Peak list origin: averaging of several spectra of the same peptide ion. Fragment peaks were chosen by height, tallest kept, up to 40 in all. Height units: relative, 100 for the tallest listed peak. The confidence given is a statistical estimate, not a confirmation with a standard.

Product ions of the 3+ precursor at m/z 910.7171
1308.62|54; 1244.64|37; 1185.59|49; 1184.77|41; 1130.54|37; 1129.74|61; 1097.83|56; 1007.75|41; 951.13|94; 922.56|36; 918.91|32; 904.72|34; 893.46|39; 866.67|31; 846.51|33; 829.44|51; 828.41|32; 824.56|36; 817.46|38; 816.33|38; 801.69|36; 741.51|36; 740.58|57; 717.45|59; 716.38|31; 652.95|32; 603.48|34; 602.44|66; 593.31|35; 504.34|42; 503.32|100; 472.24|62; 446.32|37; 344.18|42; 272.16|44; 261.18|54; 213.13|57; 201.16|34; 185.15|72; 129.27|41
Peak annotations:
  261.18 y(2)
  446.32 y(4)
  503.32 y(5)
  602.44 y(6)
  717.45 y(7)
  846.51 y(8)
  213.13 b(2)
  344.18 b(3)
  472.24 b(4)
  716.38 b(6)
  829.44 b(7)
  1185.59 b(11)
  828.41 b(15) 2+
  185.15 a(2)
  1007.75 b(18) 2+ or y(19) 2+
  904.72 precursor-H2O 3+
  504.34 y(5) iso1
  603.48 y(6) iso1
Candidate: DPMQDELGNQGHVSM[Oxidation]NN[Deamidated]EDVGGQNK - 45% or DPMQDELGNQGHVSM[Oxidation]N[Deamidated]NEDVGGQNK - 35% or DPMQDELGN[Deamidated]QGHVSM[Oxidation]NNEDVGGQNK - 10% or DPMQDELGNQ[Deamidated]GHVSM[Oxidation]NNEDVGGQNK - 5%
The peaks do not settle the modification site.

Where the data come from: Sample source (organism): Zea mays. Which fragmentation method? HCD. Low-resolution MS/MS; allow 0.5 m/z on fragment masses.